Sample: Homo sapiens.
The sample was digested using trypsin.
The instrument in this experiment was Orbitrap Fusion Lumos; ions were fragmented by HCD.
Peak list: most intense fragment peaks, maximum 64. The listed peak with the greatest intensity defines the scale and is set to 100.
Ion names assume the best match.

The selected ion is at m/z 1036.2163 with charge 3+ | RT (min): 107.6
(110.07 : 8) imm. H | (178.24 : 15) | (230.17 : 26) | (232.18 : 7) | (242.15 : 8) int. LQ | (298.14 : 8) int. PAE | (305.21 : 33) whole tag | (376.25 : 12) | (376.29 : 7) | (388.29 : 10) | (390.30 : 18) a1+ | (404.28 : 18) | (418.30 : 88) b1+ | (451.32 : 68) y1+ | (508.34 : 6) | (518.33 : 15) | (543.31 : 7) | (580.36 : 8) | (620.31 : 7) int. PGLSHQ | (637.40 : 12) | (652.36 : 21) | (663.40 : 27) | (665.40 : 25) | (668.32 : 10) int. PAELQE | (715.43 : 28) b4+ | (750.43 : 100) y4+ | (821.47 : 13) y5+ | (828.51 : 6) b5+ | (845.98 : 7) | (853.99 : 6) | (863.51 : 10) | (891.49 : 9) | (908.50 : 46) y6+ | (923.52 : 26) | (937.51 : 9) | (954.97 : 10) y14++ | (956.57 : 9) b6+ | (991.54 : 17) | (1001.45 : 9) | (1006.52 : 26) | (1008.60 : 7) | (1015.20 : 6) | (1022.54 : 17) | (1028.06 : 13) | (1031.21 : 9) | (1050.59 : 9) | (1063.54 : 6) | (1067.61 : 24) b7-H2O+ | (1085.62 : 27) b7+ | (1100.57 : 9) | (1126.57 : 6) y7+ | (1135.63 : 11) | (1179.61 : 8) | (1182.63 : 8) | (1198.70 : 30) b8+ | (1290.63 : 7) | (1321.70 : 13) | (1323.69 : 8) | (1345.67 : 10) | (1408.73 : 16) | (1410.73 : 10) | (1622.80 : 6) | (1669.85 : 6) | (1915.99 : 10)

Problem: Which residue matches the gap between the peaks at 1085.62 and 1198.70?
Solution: The gap is 113.08, which matches leucine or isoleucine (L/I), residue mass 113.08.

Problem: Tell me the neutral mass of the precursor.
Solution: Using (m/z − 1.00728) × 3, the mass is 3105.627 Da.

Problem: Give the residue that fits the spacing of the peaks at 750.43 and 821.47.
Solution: The difference is 71.04, which corresponds to alanine (A), residue mass 71.04.

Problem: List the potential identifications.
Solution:
- (tmtpro)-LPAELQELPGLSHQYW(diox)SAPSDK(tmtpro): highly likely